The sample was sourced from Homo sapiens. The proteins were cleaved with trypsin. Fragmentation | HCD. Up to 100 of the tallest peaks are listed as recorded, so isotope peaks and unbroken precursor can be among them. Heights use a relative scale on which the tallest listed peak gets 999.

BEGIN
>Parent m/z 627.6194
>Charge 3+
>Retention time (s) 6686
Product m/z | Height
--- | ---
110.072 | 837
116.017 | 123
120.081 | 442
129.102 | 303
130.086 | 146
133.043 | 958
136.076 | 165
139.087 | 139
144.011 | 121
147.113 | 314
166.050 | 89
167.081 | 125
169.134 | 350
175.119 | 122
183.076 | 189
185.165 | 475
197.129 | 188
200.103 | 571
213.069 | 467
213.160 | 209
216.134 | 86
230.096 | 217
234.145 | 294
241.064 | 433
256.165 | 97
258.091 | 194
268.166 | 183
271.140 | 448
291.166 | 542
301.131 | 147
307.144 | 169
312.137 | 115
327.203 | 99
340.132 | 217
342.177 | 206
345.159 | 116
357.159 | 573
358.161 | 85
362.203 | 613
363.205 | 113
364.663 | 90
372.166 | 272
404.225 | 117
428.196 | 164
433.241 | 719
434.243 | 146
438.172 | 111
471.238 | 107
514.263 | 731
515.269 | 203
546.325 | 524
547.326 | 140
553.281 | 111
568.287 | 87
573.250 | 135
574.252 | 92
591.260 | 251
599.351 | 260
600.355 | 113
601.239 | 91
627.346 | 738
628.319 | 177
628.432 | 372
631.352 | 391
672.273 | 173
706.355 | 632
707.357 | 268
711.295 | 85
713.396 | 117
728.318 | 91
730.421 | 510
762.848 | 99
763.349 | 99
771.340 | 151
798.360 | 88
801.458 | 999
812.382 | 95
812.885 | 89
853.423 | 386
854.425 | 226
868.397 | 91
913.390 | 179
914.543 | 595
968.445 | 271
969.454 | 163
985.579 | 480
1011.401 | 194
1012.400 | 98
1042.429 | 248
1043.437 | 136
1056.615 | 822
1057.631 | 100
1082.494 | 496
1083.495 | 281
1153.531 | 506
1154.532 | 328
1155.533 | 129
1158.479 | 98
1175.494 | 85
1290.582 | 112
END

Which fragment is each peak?
ion	m/z
y_1	147.113
y_2	234.145
y_3	291.166
y_4	362.203
y_5	433.241
y_6	546.325
y_7	706.355
y_8	853.423
y_9	968.445
y_10	1082.494
y_11	1153.531
y_12	1290.582
y_14(2+)	762.848
y_15(2+)	812.382
b_2	258.091
b_3	357.159
b_4	428.196
b_5	591.260
b_6	728.318
b_6(2+)	364.663
b_8	913.390
b_10	1175.494
y_1-18	129.102
y_1-17	130.086
y_2-18	216.134
b_5-18	573.250
b_9-17	1011.401
a_1	133.043
a_2	230.096
internal PV-28	169.134
internal PV	197.129
internal AAG	200.103
internal LAA	256.165
internal PVA	268.166
internal YH	301.131
internal C(cam)LA	345.159
internal AYH	372.166
internal HAND	438.172
internal VAYH	471.238
internal PVAYH	568.287
immonium H	110.072
immonium F	120.081
immonium Y	136.076
b_3 iso1	358.161
y_4 iso1	363.205
y_5 iso1	434.243
y_6 iso1	547.326
b_5-18 iso1	574.252
y_7 iso1	707.357
y_14(2+) iso1	763.349
y_15(2+) iso1	812.885
y_8 iso1	854.425
y_9 iso1	969.454
b_9-17 iso1	1012.400
y_10 iso1	1083.495
y_11 iso1	1154.532
y_11 iso2	1155.533

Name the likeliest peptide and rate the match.
C(cam)PVAYHANDFC(cam)LAAGSK - very strong

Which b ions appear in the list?
b2, b3, b4, b5, b6, b8 and b10.